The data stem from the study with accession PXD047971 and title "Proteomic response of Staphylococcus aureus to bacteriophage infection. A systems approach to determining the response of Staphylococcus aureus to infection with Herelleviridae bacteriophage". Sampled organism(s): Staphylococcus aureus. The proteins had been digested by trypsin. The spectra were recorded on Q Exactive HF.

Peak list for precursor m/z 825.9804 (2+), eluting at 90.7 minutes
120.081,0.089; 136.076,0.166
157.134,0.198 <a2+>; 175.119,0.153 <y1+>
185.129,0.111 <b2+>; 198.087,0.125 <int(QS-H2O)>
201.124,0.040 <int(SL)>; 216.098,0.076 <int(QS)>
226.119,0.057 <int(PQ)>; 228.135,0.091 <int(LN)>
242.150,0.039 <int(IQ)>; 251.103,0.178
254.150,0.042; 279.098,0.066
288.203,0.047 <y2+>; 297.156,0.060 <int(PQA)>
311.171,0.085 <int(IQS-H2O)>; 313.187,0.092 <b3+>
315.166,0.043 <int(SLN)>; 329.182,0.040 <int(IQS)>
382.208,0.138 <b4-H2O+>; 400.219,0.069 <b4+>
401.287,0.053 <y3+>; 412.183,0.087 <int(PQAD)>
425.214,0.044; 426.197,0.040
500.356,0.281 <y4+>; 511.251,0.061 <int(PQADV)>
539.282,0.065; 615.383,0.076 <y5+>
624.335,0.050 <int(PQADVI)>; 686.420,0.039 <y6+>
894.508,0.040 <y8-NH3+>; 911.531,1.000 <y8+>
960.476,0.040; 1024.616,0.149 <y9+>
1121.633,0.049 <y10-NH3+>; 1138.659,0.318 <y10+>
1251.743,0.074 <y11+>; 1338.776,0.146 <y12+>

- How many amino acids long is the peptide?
  A total of 15 residues.

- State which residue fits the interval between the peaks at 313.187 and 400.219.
  For a gap of 87.032, the match is serine (S), with residue mass 87.032.

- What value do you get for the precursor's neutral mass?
  The calculation (m/z − 1.00728) × 2 returns 1649.946 Da.

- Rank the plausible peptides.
  1) AIQSLNLPQADVIIR - 99%

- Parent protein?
  Chromosome (Plasmid) partitioning protein ParB (noc, A0A0D1FYD1), residues 90 to 104; the same sequence is also encoded elsewhere (other genes: 2).